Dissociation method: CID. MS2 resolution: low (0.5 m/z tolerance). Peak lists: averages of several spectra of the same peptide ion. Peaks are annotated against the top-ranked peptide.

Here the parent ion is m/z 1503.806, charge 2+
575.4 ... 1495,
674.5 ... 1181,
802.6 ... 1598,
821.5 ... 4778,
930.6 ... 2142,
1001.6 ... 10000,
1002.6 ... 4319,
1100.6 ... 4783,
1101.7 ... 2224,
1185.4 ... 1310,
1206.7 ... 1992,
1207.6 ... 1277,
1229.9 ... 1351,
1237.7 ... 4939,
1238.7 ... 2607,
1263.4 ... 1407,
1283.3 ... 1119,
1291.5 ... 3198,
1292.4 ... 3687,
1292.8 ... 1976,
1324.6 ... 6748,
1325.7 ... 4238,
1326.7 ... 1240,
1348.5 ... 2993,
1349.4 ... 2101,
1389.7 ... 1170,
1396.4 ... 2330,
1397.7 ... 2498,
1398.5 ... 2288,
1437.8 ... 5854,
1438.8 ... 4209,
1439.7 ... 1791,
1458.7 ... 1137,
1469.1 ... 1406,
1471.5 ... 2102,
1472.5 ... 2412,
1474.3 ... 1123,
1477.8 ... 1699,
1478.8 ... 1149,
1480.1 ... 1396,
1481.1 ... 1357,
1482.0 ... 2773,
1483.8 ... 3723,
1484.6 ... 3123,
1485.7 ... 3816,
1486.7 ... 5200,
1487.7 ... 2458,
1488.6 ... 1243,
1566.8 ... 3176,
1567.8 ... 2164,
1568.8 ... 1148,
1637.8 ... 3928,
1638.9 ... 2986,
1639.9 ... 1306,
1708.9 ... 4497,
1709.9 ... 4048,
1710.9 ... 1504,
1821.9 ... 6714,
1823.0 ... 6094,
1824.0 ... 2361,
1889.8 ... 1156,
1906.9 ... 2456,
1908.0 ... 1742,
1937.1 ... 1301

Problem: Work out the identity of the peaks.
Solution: 575.4 y5; 674.5 y6; 802.6 y7; 930.6 y8; 1001.6 y9; 1002.6 y9 M+1; 1100.6 y10; 1101.7 y10 M+1; 1206.7 y23^2; 1237.7 y11; 1238.7 y11 M+1; 1263.4 y24^2; 1291.5 y25^2; 1324.6 y12; 1325.7 y12 M+1; 1397.7 y27^2; 1437.8 y13; 1438.8 y13 M+1; 1566.8 y14; 1567.8 y14 M+1; 1637.8 y15; 1638.9 y15 M+1; 1708.9 y16; 1709.9 y16 M+1; 1821.9 y17; 1823.0 y17 M+1; 1906.9 b19; 1908.0 b19 M+1; 1937.1 y18

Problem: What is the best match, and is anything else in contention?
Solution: VLVIGLGNSGC(+57.02)DIAAELSHVAQQVIISSR
Reliability: firm, 99%

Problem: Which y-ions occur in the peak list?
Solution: y5, y6, y7, y8, y9, y10, y11, y12, y13, y14, y15, y16, y17, y18, y23, y24, y25 and y27.

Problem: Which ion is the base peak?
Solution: The ion at m/z 1001.6 is y9, corresponding to the last 9 residues (AQQVIISSR), charge 1+.

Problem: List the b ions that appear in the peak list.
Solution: b19.